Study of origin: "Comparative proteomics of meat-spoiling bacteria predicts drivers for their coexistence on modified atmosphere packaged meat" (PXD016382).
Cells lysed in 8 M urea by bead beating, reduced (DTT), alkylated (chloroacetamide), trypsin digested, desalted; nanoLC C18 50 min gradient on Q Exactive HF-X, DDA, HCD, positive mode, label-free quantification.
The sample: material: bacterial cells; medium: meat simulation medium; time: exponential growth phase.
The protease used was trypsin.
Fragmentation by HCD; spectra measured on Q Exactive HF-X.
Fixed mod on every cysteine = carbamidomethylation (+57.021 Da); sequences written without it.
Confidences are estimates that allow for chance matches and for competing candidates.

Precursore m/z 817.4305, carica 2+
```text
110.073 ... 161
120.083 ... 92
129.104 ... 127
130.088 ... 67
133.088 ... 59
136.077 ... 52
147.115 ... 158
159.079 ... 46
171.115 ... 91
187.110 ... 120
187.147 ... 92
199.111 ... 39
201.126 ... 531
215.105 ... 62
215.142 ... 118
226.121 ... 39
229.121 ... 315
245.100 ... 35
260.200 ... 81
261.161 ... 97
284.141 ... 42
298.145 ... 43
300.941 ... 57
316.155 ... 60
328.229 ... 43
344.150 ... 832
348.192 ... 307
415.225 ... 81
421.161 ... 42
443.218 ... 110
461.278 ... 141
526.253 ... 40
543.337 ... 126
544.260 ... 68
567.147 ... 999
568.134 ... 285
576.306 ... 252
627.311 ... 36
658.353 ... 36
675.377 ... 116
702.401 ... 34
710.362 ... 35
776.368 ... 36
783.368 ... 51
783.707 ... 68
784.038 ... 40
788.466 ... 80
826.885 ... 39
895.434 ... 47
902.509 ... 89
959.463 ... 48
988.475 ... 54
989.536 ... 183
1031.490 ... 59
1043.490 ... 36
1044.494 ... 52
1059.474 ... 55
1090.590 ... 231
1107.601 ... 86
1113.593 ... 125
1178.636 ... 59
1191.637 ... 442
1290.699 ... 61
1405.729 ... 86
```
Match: DIDVTTSNLVDISNK
Probability: 0.99
PTMs: none
Molecular formula: C68H116N18O28
Calculated monoisotopic mass: 1632.8206 Da
Mass error: +15.8 ppm
Explained intensity: 57%
From protein: Arginine deiminase (arcA, A0AAW9JM70)
Location: 129-143
Measured neutral mass: 1632.846 Da
Order not fixed by the main ion series: D1-I2
Fragment annotation: 129.104 is y1-H2O; 130.088 is y1-NH3; 147.115 is y1; 187.110 is int(DV-CO); 201.126 is a2; 215.105 is int(DV); 229.121 is b2; 261.161 is y2; 316.155 is a3; 344.150 is b3; 348.192 is y3; 415.225 is a4; 443.218 is b4; 461.278 is y4; 526.253 is b5-H2O; 576.306 is y5; 627.311 is b6-H2O; 658.353 is y6-NH3; 675.377 is y6; 788.466 is y7; 902.509 is y8; 989.536 is y9; 1090.590 is y10; 1191.637 is y11; 1290.699 is y12; 1405.729 is y13